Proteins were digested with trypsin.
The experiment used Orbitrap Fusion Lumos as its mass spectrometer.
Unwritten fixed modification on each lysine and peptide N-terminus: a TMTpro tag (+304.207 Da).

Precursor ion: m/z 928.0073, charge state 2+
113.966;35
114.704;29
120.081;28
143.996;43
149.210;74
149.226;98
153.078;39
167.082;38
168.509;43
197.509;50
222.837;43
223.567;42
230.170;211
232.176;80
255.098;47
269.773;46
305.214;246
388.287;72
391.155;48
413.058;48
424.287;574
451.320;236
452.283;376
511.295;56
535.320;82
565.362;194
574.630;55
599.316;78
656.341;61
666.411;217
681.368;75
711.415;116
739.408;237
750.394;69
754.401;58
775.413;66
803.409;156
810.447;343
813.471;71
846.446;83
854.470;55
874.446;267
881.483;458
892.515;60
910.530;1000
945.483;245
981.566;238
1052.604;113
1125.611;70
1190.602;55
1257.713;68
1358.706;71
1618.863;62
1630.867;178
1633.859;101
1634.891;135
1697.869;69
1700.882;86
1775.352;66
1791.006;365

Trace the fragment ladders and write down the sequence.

A precursor at m/z 928.0073 with charge 2+ means a neutral mass of 1854.000 Da.

We read the y series from the C-terminus, starting from water plus a proton (19.018):
y1 451.320: +432.302 = K(+304.21)
y2 565.362: +114.042 = N
y3 666.411: +101.049 = T
y4 813.471: +147.060 = F
y5 910.530: +97.059 = P
y6 981.566: +71.036 = A
y7 1052.604: +71.038 = A
Beyond the last y ion, up to the whole peptide (MH+): 802.40 = a gap, not read here

Beginning at a proton (1.007), read the b ions from the N-terminus:
b1 452.283: +451.276 = F with the terminal +304.21
b2 599.316: +147.033 = M(+15.99)
b3 656.341: +57.025 = G
b4 803.409: +147.068 = F
b5 874.446: +71.037 = A
b6 945.483: +71.037 = A

Sequence matched: FM(+15.99)GFAAPFTNK (theoretical mass 1854.000 Da).

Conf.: 99%
Peak annotations: y5 (910.530) | a1 (424.287) | b6-CH4SO (881.483) | b1 (452.283) | b5-CH4SO (810.447) | b5 (874.446) | whole tag (305.214) | b6 (945.483) | y6 (981.566) | b4-CH4SO (739.408) | y1 (451.320) | y3 (666.411) | y2 (565.362) | b4 (803.409) | y7 (1052.604) | a5 (846.446) | b2-CH4SO (535.320) | b2 (599.316) | y4 (813.471) | b8-CH4SO (1125.611) | a4 (775.413) | b3 (656.341) | y5-H2O (892.515) | imm F (120.081)